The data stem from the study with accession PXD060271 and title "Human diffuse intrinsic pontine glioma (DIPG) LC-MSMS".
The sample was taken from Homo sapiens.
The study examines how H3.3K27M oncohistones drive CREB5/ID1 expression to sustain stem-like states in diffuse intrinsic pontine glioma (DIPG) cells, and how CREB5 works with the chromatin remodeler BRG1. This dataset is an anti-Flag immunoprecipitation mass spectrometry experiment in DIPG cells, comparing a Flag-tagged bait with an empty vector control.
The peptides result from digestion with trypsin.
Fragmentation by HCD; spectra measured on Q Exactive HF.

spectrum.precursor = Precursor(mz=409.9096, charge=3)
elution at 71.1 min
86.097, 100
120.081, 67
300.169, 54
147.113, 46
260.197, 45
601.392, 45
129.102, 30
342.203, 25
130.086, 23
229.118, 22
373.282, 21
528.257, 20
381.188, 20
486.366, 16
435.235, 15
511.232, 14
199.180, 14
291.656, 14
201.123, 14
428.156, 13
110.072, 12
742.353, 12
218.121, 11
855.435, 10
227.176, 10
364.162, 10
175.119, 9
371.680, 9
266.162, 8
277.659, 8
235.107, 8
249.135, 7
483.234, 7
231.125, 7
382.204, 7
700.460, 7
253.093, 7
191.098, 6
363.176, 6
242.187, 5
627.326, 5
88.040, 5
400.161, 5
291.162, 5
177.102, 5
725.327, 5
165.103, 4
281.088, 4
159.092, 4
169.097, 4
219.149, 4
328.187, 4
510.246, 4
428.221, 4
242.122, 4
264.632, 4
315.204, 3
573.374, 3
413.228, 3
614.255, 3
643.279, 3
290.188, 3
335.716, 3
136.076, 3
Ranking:
  KHDFVDLIIK (0.99)
Matched intensity: 76%; Bond coverage: 8 of 9; Protein: Serine/threonine-protein phosphatase 6 regulatory subunit 3 (PPP6R3, Q5H9R7); Taxon: Homo sapiens
Assignments: Imm-L/I = 86.10, Imm-D = 88.04, Imm-H = 110.07, Imm-F = 120.08, y(1)-18 = 129.10, y(1)-17 = 130.09, y(1) = 147.11, b(3)^2 = 191.10, internal-LI-28 = 199.18, internal-DL-28 = 201.12, internal-LI = 227.18, internal-DL = 229.12, y(2)-18 = 242.19, b(2)-17 = 249.14, internal-HD = 253.09, y(2) = 260.20, b(4)^2 = 264.63, b(2) = 266.16, internal-VDL = 328.19, internal-DLI = 342.20, b(3)-18 = 363.18, b(3)-17 = 364.16, b(6)^2 = 371.68, y(3) = 373.28, b(3) = 381.19, internal-HDF = 400.16, b(7)^2 = 428.22, y(4) = 486.37, b(4)-18 = 510.25, b(4)-17 = 511.23, b(4) = 528.26, y(5) = 601.39, b(5) = 627.33, y(6) = 700.46, b(6)-17 = 725.33, b(6) = 742.35, b(7) = 855.44